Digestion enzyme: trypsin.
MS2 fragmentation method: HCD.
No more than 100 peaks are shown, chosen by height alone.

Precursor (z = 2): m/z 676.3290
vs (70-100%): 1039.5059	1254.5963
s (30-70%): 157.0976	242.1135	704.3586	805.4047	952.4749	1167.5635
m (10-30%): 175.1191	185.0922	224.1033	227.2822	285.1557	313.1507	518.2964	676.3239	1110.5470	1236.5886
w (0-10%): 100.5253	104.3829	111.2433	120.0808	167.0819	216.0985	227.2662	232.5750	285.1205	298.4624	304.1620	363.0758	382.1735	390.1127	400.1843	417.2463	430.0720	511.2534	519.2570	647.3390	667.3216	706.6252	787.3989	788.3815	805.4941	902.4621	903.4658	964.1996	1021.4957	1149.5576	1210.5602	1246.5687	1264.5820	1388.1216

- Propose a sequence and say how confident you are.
  PSGASFTGETIER 99%

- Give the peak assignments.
  120.0808 is immonium F | 157.0976 is a(2) | 167.0819 is b(2)-H2O | 175.1191 is y(1) | 185.0922 is b(2) | 216.0985 is int(SGA) | 224.1033 is b(3)-H2O | 242.1135 is b(3) | 285.1557 is a(4) | 304.1620 is y(2) | 313.1507 is b(4) | 382.1735 is b(5)-H2O | 400.1843 is b(5) | 417.2463 is y(3) | 511.2534 is y(9)-H2O++ | 518.2964 is y(4) | 647.3390 is y(5) | 667.3216 is p-H2O++ | 676.3239 is p++ | 704.3586 is y(6) | 787.3989 is y(7)-H2O | 788.3815 is y(7)-NH3 | 805.4047 is y(7) | 952.4749 is y(8) | 1021.4957 is y(9)-H2O | 1039.5059 is y(9) | 1110.5470 is y(10) | 1149.5576 is y(11)-H2O | 1167.5635 is y(11) | 1236.5886 is y(12)-H2O | 1254.5963 is y(12)